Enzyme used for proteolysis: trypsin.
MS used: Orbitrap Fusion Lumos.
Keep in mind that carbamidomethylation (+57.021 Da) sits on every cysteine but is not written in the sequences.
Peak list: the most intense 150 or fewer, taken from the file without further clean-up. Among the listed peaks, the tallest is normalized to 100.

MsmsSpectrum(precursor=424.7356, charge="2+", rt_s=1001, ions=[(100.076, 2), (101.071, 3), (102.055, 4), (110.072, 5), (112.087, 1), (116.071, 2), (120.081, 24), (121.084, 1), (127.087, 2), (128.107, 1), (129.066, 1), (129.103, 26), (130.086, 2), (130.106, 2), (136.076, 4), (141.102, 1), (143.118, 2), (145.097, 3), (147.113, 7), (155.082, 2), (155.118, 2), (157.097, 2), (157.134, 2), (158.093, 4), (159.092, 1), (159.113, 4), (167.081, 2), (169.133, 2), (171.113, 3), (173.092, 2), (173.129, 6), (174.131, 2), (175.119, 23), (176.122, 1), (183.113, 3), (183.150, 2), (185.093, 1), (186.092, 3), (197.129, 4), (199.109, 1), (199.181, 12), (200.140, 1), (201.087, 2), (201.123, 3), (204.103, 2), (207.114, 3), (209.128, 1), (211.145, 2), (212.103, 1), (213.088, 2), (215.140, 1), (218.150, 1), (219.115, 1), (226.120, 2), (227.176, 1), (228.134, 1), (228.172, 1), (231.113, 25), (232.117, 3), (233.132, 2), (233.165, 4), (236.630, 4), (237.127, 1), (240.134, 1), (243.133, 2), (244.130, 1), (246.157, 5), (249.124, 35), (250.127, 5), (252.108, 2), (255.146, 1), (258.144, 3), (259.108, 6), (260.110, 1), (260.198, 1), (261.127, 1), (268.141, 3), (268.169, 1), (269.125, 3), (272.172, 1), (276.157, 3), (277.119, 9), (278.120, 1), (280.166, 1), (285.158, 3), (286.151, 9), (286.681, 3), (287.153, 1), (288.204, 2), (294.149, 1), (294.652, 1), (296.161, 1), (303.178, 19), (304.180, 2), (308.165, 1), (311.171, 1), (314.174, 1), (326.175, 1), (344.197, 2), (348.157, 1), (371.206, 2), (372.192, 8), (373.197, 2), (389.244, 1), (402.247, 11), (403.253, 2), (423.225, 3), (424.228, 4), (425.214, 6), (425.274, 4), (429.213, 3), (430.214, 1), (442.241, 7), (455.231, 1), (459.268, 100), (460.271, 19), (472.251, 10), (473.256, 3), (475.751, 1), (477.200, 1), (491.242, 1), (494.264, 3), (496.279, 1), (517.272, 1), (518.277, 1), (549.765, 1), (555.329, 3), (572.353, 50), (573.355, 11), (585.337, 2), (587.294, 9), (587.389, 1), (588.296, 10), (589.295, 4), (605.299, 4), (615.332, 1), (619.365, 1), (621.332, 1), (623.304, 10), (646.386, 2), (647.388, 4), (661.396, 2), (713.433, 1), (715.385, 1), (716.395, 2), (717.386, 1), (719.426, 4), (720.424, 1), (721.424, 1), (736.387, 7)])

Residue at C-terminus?
R (arginine).

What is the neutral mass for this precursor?
Take the m/z, subtract 1.00728, multiply what remains by 2, and you get 847.457 Da.

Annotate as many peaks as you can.
175.119 y1 +R; 303.178 y2 +Q; 402.247 y3 +V; 459.268 y4 +G; 572.353 y5 +L; 286.681 y5++; 719.426 y6 +F; 277.119 b2 +EF; 158.093 y1-NH3; 286.151 y2-NH3; 442.241 y4-NH3; 555.329 y5-NH3; 259.108 b2-H2O; 372.192 b3-H2O; 429.213 b4-H2O; 102.055 a1; 249.124 a2; 129.103 internal GV-CO; 143.118 internal LG-CO; 157.097 internal GV; 171.113 internal LG; 200.140 internal VQ-CO; 228.134 internal VQ; 285.158 internal GVQ; 101.071 imm Q; 112.087 imm R-NH3; 120.081 imm F; 121.084 imm F isotope; 130.106 internal GV-CO isotope; 176.122 y1 isotope; 250.127 a2 isotope; 260.110 b2-H2O isotope; 278.120 b2 isotope; 287.153 y2-NH3 isotope; 304.180 y2 isotope; 373.197 b3-H2O isotope; 403.253 y3 isotope; 430.214 b4-H2O isotope; 460.271 y4 isotope; 573.355 y5 isotope; 720.424 y6 isotope

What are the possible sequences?
EFLGVQR (firm, 99%)

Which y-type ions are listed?
y1, y2, y3, y4, y5 and y6.

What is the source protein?
Lon protease (lon, Q9KQS8), residues 576 to 582.